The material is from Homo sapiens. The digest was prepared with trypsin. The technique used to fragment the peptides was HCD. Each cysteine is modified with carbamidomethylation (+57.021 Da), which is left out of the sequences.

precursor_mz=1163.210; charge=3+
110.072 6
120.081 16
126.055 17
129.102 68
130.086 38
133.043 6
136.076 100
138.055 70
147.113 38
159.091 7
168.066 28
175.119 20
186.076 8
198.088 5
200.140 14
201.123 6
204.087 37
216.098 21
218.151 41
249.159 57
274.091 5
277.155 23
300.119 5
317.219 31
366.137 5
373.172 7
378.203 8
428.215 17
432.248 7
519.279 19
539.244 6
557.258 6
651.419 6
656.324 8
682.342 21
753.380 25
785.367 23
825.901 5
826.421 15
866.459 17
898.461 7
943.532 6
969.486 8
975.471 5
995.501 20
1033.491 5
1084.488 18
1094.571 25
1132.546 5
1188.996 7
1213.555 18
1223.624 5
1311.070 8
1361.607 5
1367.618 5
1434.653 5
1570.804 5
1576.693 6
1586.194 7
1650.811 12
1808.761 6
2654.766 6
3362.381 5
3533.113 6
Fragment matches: 120.08 -> Imm-F, 129.10 -> y1-H2O, 130.09 -> y1-NH3, 133.04 -> Imm-C(cam), 136.08 -> Imm-Y, 147.11 -> y1, 198.09 -> internal-TN-H2O, 200.14 -> y2-H2O, 201.12 -> y2-NH3, 216.10 -> internal-TN, 218.15 -> y2, 249.16 -> a2, 277.16 -> b2, 300.12 -> internal-PSD, 317.22 -> y3, 373.17 -> internal-DKE, 378.20 -> b3, 428.22 -> internal-PSDK, 432.25 -> y4, 519.28 -> y5, 557.26 -> internal-PSDKE, 656.32 -> internal-PSDKEV, 682.34 -> y6, 753.38 -> y7, 825.90 -> y15 2+, 866.46 -> y8, 969.49 -> b8, 995.50 -> y9, 1084.49 -> b9, 1094.57 -> y10, 1213.56 -> b10, 1223.62 -> y11, 1311.07 -> b22 2+, 1367.62 -> b23 2+, 1576.69 -> b27-H2O 2+, 1650.81 -> y15
Proposed peptide: YLTNAYSRDEFTNTCPSDKEVEIAYSDVAK with an M+1 precursor (prob. 90%)
Molecular formula: C151H228N38O55S
Calculated monoisotopic mass: 3485.5933 Da
Matched intensity: 69%
Source protein: Chloride intracellular channel protein 4 (CLIC4, Q9Y696)
Order not shown by the fragments: Y1-L2, N4-R8, F11-C15, P16-K19